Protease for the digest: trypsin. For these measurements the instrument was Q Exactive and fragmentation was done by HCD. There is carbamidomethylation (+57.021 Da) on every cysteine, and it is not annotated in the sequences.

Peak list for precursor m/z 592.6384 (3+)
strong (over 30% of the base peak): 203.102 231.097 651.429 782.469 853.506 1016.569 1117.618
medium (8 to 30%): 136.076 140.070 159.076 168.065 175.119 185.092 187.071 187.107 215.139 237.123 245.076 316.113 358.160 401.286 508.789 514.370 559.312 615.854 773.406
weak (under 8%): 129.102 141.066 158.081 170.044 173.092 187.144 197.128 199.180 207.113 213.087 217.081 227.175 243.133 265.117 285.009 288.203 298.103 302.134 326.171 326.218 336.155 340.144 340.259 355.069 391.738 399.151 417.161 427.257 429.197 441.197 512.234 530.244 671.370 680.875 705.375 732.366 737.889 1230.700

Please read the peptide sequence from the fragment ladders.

Precursor m/z 592.6384 at 3+ works out to 1774.893 Da neutral mass.

The y ladder begins at 19.018 (water plus a proton) and is read from the C-terminus:
y1 175.119: +156.101 = R
y2 288.203: +113.084 = L/I
y3 401.286: +113.083 = L/I
y4 514.370: +113.084 = L/I
y5 651.429: +137.059 = H
y6 782.469: +131.040 = M
y7 853.506: +71.037 = A
y8 1016.569: +163.063 = Y
y9 1117.618: +101.049 = T
y10 1230.700: +113.082 = L/I
Between the last y ion and the whole peptide (MH+): 545.20 = a gap of unknown composition

With a proton (1.007) as the starting point, the b ladder from the N-terminus reads:
b2 231.097: +230.090 = a gap that fits E + T, or M + V (order open)
b3 302.134: +71.037 = A
b4 417.161: +115.027 = D

The complement of y 1230.700 lies 129.05 from b 417.161: E

Partial sequence: {230.090}ADELTYAMHLLLR. Mass does not tell L from I, so L stands for either.

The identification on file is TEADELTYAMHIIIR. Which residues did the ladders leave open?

The gap of 230.090 is TE, calculated 230.090.
The peptide's calculated mass is 1774.892 Da.

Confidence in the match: confident
Ion assignments: y1 175.119 | y2 288.203 | y3 401.286 | y4 514.370 | y5 651.429 | y5^2 326.218 | y6 782.469 | y6^2 391.738 | y7 853.506 | y7^2 427.257 | y8 1016.569 | y8^2 508.789 | y9 1117.618 | y9^2 559.312 | y10 1230.700 | y10^2 615.854 | y12^2 737.889 | y13^2 773.406 | b2 231.097 | b3 302.134 | b4 417.161 | y11-H2O^2 671.370 | b2-H2O 213.087 | b4-H2O 399.151 | a2 203.102 | internal-AD-CO 159.076 | internal-AD 187.071 | internal-LT-CO 187.144 | internal-LT-H2O 197.128 | internal-II-CO 199.180 | internal-LT 215.139 | internal-DE-CO 217.081 | internal-II 227.175 | internal-TY-CO 237.123 | internal-EL 243.133 | internal-DE 245.076 | internal-TY 265.117 | internal-EAD-H2O 298.103 | internal-EAD 316.113 | internal-TYA 336.155 | internal-AMH 340.144 | internal-III 340.259 | internal-DEL 358.160 | internal-ADEL 429.197 | immonium Y 136.076